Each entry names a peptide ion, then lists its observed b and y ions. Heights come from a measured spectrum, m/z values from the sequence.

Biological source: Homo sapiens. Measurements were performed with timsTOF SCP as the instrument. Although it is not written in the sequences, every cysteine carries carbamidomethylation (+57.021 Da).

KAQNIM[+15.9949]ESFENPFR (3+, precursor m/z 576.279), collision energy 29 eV
- [419.240,700] y3
- [442.241,910] b4
- [533.283,960] y4
- [555.325,650] b5
- [643.298,1000] y10++
- [662.326,530] y5
- [918.435,210] b8

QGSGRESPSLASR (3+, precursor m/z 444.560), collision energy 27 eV
- [308.146,986] b6++
- [315.682,514] y6++
- [333.188,432] y3
- [443.704,784] b9++
- [446.272,487] y4
- [530.281,662] y10++
- [533.304,1000] y5
- [573.797,378] y11++
- [579.281,406] b12++
- [602.307,439] y12++
- [630.357,777] y6
- [702.317,655] b7

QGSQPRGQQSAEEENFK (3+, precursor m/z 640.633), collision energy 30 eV
- [498.231,1000] b5
- [666.309,331] y5
- [760.360,782] y13++
- [824.390,564] y14++
- [953.421,421] y8

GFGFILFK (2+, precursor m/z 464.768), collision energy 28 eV
- [205.097,453] b2
- [262.119,458] b3
- [294.181,619] y2
- [407.265,481] y3
- [520.349,619] y4
- [667.418,486] y5
- [724.439,1000] y6

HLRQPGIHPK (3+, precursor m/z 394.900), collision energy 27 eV
- [244.166,888] y2
- [316.685,95] b5++
- [345.196,819] b6++
- [381.224,466] y3
- [466.775,741] y8++
- [523.317,1000] y9++
- [535.310,845] b4
- [551.330,526] y5
- [689.384,586] b6
- [802.468,569] b7

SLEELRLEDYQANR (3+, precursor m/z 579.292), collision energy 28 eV
- [326.164,25] y5++
- [330.166,169] b3
- [360.199,456] y3
- [364.701,333] b6++
- [421.243,276] b7++
- [459.209,191] b4
- [488.258,267] y4
- [504.741,234] y8++
- [582.791,256] y9++
- [639.333,337] y10++
- [651.321,386] y5
- [703.855,301] y11++
- [728.394,308] b6
- [766.348,117] y6
- [768.376,1000] y12++
- [824.918,209] y13++
- [841.478,274] b7
- [895.390,133] y7
- [970.520,151] b8
- [1008.474,142] y8

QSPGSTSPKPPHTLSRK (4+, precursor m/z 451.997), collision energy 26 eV
- [195.627,57] y3++
- [457.204,245] b5
- [468.275,742] y8++
- [503.330,553] y4
- [580.849,1000] y10++
- [604.378,415] y5
- [741.437,377] y6
- [746.915,57] y14++
- [838.489,679] y7
- [935.542,289] y8